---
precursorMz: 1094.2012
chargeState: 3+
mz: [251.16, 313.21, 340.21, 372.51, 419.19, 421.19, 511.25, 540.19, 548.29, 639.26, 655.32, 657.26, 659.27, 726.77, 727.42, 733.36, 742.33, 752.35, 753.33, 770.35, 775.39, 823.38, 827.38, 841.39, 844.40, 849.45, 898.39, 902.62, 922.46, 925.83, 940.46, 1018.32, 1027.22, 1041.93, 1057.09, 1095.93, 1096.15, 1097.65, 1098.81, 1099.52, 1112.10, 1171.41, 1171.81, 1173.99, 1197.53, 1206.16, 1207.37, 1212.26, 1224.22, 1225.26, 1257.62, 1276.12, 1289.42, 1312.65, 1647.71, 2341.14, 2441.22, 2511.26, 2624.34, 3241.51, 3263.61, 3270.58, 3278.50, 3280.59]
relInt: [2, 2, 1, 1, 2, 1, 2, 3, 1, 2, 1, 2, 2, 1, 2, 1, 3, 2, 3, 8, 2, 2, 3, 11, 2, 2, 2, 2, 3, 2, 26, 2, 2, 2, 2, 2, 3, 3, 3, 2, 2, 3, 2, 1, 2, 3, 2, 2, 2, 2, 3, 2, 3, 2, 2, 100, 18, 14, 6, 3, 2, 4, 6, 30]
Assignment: VC[+57.0215]FSYIAVPSSYSPTVALDYVLDADTDRR (0.60)
Neutral mass: 3279.582 Da
Ion assignments:
  733.36 y6
  2341.14 y21
  2511.26 y23 +AV
  2624.34 y24 +I
  1312.65 y24^2+
  657.26 b5
  770.35 b6 +I
  841.39 b7 +A
  940.46 b8 +V
  639.26 b5-18
  752.35 b6-18
  823.38 b7-18
  922.46 b8-18
  3280.59 prec

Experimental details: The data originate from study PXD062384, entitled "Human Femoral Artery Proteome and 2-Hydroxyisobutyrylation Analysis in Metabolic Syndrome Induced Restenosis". Taxon: Homo sapiens. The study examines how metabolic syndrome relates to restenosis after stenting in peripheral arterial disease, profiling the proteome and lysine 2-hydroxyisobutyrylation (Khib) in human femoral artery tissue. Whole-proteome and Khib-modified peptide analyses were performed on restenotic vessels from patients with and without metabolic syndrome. The protease used was trypsin. The spectra were recorded on timsTOF Pro. Fragments with a clear isotope pattern were recalculated as singly charged ions.